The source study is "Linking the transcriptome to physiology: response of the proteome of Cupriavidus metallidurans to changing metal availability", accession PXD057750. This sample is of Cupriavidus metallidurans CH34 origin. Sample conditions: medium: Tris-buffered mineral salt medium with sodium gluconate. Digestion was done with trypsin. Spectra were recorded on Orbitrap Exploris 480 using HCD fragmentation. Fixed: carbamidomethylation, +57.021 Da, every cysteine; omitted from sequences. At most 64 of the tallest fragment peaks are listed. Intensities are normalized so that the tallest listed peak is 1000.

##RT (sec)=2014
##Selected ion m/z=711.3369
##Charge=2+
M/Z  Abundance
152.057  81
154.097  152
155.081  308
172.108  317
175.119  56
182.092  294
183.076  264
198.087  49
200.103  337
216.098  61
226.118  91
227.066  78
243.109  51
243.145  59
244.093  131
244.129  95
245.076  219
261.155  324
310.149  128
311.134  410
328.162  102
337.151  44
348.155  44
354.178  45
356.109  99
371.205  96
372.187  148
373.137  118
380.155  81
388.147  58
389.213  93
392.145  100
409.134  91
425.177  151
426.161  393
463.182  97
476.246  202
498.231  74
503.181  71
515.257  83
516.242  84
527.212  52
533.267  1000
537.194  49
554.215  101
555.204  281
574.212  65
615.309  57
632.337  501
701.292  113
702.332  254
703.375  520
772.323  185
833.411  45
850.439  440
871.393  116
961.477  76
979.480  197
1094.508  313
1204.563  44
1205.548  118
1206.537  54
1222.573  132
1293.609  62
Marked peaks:
- 261.155: y2 +NK
- 389.213: y3 +Q
- 476.246: y4 +S
- 533.267: y5 +G
- 632.337: y6 +V
- 703.375: y7 +A
- 850.439: y8 +F
- 979.480: y9 +E
- 1094.508: y10 +D
- 1222.573: y11 +Q
- 1293.609: y12 +A
- 200.103: b2 +QA
- 328.162: b3 +Q
- 243.145: y2-H2O
- 244.129: y2-NH3
- 371.205: y3-H2O
- 372.187: y3-NH3
- 515.257: y5-H2O
- 516.242: y5-NH3
- 615.309: y6-NH3
- 833.411: y8-NH3
- 961.477: y9-H2O
- 1204.563: y11-H2O
- 1205.548: y11-NH3
- 182.092: b2-H2O
- 183.076: b2-NH3
- 310.149: b3-H2O
- 311.134: b3-NH3
- 425.177: b4-H2O
- 426.161: b4-NH3
- 554.215: b5-H2O
- 555.204: b5-NH3
- 701.292: b6-H2O
- 772.323: b7-H2O
- 871.393: b8-H2O
- 172.108: a2
- 702.332: parent-H2O++
- 198.087: internal-SQ-H2O
- 216.098: internal-SQ
- 227.066: internal-DE-H2O
- 243.109: internal-QN
- 244.093: internal-QD
- 245.076: internal-DE
- 348.155: internal-EFA
- 373.137: internal-QDE
- 392.145: internal-DEF
- 463.182: internal-DEFA
Sequence: QAQDEFAVGSQNK (firm, 99%)
Modified residues: none; Formula: C59H92N18O23; Theoretical neutral mass: 1420.6583 Da; Precursor mass error: +0.7 ppm; Intensity explained: 86%; Backbone bonds with an ion: 11 of 12; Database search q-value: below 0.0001; Protein: Acetyl-CoA acetyltransferase (Acetoacetyl-CoA thiolase) (phaA, Q1LNN6); Species: Cupriavidus metallidurans; Measured neutral mass: 1420.659 Da